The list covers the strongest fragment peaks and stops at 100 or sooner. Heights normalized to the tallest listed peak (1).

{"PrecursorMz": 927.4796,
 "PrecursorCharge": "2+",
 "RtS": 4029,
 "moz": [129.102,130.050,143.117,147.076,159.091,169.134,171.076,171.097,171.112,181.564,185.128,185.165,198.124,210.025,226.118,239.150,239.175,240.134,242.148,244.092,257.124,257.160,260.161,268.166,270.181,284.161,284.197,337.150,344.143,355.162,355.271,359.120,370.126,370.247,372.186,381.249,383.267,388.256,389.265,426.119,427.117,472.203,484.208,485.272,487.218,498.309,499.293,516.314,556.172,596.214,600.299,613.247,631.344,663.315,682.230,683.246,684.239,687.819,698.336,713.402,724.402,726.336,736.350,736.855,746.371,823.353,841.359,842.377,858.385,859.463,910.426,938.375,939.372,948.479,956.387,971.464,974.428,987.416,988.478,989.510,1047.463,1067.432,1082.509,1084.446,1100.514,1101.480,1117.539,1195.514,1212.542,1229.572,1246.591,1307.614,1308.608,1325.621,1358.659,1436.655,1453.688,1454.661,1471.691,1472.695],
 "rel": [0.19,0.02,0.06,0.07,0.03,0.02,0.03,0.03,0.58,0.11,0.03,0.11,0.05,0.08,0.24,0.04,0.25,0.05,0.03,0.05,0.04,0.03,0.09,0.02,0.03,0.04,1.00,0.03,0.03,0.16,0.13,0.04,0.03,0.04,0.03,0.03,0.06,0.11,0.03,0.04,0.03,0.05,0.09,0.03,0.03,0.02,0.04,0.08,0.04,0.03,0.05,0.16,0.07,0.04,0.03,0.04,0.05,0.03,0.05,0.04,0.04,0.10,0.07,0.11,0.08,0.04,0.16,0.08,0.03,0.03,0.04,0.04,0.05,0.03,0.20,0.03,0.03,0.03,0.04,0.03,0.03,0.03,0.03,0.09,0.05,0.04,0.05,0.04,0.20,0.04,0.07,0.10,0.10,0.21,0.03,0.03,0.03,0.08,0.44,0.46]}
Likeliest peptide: VALVPQEEELDDQKIQ
Confidence: confident
Modified residues: none
Elemental formula: C80H132N20O30
Protein match: X-ray repair cross-complementing protein 6 (XRCC6, P12956)
Location: 411-426
Species: Homo sapiens
Cleavage: one end was not made by the enzyme
Stretches of unproven order: V1-A2
Fragment annotation: y1-NH3 = 130.050, a2 = 143.117, y1 = 147.076, b2 = 171.112, y2-H2O = 242.148, y2 = 260.161, b3 = 284.197, internal PQE-H2O = 337.150, internal LDD = 344.143, internal PQE = 355.162, a4 = 355.271, internal DDQ = 359.120, y3-H2O = 370.247, internal DQK = 372.186, internal ALVP = 381.249, b4 = 383.267, y3 = 388.256, internal LDDQ = 472.203, internal DQKI = 485.272, internal DDQK = 487.218, y4-NH3 = 499.293, y4 = 516.314, internal PQEEE = 613.247, y5 = 631.344, y11++ = 687.819, internal PQEEEL = 726.336, y12++ = 736.350, y12++ isotope = 736.855, y6 = 746.371, y7 = 859.463, y8-NH3 = 971.464, y8 = 988.478, y9-NH3 = 1100.514, y9 = 1117.539, y10-NH3 = 1229.572, y10 = 1246.591, y12-H2O = 1453.688, y12-NH3 = 1454.661, y12 = 1471.691, y12 isotope = 1472.695

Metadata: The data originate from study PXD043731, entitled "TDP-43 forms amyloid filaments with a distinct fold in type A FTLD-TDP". The sample material stems from Homo sapiens. Digestion enzyme: chymotrypsin. Fragment spectra were generated by HCD and measured on Orbitrap Eclipse.